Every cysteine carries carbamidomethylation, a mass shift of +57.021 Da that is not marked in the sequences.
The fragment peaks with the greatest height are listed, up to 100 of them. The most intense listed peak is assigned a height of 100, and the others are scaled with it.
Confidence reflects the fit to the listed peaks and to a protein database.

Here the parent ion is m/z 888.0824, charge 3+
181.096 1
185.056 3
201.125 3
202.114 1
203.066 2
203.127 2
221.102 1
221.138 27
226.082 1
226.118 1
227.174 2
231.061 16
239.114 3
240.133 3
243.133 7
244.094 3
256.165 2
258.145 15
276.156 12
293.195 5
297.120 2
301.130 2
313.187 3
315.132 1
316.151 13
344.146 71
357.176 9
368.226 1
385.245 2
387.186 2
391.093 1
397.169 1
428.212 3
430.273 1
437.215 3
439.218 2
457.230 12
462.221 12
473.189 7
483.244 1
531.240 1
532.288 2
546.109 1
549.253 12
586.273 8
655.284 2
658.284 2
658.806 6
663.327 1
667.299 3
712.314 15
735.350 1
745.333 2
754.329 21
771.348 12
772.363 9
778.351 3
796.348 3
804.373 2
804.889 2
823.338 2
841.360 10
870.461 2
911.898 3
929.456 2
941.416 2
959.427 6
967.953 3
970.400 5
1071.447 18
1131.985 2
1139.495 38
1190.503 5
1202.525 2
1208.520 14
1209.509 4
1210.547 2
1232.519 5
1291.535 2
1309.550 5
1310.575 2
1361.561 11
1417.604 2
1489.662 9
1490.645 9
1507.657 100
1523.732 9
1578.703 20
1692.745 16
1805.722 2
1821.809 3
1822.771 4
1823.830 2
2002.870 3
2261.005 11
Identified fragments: 276.156 -> y2, 462.221 -> y4, 549.253 -> y5, 712.314 -> y6, 841.360 -> y7, 970.400 -> y8, 1071.447 -> y9, 1208.520 -> y10, 1309.550 -> y11, 655.284 -> y11++, 1507.657 -> y13, 754.329 -> y13++, 1578.703 -> y14, 1692.745 -> y15, 1821.809 -> y16, 967.953 -> y17++, 1139.495 -> y20++, 258.145 -> y2-H2O, 387.186 -> y3-H2O, 531.240 -> y5-H2O, 823.338 -> y7-H2O, 1190.503 -> y10-H2O, 1291.535 -> y11-H2O, 1489.662 -> y13-H2O, 1490.645 -> y13-NH3, 745.333 -> y13-H2O++, 959.427 -> y17-NH3++, 2261.005 -> y20-NH3, 201.125 -> a2, 203.066 -> internal DD-CO, 226.082 -> internal EN-H2O, 227.174 -> internal II, 231.061 -> internal DD, 239.114 -> internal TH, 243.133 -> internal IE, 244.094 -> internal EN, 297.120 -> internal ENA-H2O, 315.132 -> internal ENA, 344.146 -> internal DDI, 357.176 -> internal IEN, 437.215 -> internal PTTH, 457.230 -> internal DDII
Best candidate: DLRDDIIENAPTTHTEEYSGEEK
How sure: good, 90%
Also possible: none
Modified residues: none
Chemical formula: C111H172N30O46
Precursor error: +7.9 ppm
Bonds covered: 15 of 22
Source protein: Protein arginine N-methyltransferase 5 (PRMT5, O14744)
Protein positions: 162-184
Species: Homo sapiens
Neutral mass: 2661.225 Da
Residues whose order the peaks leave open: D1-R3, D4-I6, P11-T12, G20-E21, E22-K23

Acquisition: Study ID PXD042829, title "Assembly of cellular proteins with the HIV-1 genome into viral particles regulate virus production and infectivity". Material from Homo sapiens was analysed. Experimental condition: strain: SupT1; material: Flag immunoprecipitate from cell lysate. Proteins were proteolysed with trypsin. Source instrument: Q Exactive. Fragment peaks have been charge-reduced to 1+ wherever their charge could be determined.